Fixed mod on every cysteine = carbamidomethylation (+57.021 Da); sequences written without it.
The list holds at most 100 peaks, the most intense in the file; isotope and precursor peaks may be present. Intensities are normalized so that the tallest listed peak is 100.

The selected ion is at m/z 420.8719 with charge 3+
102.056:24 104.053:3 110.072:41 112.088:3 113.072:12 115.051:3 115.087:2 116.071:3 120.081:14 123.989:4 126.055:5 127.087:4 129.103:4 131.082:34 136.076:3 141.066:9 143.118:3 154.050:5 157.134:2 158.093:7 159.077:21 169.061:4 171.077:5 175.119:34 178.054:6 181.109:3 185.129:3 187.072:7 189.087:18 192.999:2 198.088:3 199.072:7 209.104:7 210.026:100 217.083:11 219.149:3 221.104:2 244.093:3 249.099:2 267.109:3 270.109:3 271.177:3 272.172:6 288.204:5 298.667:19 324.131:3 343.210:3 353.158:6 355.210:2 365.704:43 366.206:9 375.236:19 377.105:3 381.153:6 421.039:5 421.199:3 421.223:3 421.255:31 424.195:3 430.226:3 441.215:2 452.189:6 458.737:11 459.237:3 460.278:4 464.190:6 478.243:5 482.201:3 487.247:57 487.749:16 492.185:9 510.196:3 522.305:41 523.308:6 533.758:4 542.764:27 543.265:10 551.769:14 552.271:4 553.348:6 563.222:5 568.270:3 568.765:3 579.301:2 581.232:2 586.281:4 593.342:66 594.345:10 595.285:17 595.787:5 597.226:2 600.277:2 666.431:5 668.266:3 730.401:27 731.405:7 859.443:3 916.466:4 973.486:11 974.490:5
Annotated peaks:
102.06 → imm. E
110.07 → imm. H
112.09 → imm. R-17
115.05 → int. GG
120.08 → imm. F
131.08 → a2
141.07 → b2-18
158.09 → y1-17
159.08 → b2
169.06 → int. EG-18
175.12 → y1
181.11 → int. HA-28
187.07 → int. EG
189.09 → int. SE-28
199.07 → int. SE-18
209.10 → int. HA
217.08 → int. SE
244.09 → int. EGG
249.10 → int. EH-18
267.11 → int. EH
270.11 → b3-18
271.18 → y2-17
288.20 → y2
324.13 → int. GEH
365.70 → y6^2+
366.21 → y6^2+ isotope
375.24 → y3
381.15 → int. GGEH
430.23 → y7^2+
458.74 → y8^2+
459.24 → y8^2+ isotope
478.24 → y9-18^2+
487.25 → y9^2+
487.75 → y9^2+ isotope
522.31 → y4
523.31 → y4 isotope
542.76 → y10-18^2+
543.27 → y10-18^2+ isotope
551.77 → y10^2+
552.27 → y10^2+ isotope
586.28 → y11-18^2+
593.34 → y5
594.35 → y5 isotope
595.29 → y11^2+
595.79 → y11^2+ isotope
668.27 → b7
730.40 → y6
731.41 → y6 isotope
859.44 → y7
916.47 → y8
973.49 → y9
974.49 → y9 isotope
Candidates, best first:
- ASEGGEHAFSLR (prob. 0.99)
Mods: none
Calculated mass: 1259.5895 Da
Bonds covered: 11 of 11
Protein's organism: Candidatus Nitrospira
Neutral mass: 1259.594 Da
Order not fixed by the main ion series: none

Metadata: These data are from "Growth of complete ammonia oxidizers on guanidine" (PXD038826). The material is from Candidatus Nitrospira inopinata. Digestion was done with trypsin. Run on Q Exactive HF, fragmented with HCD.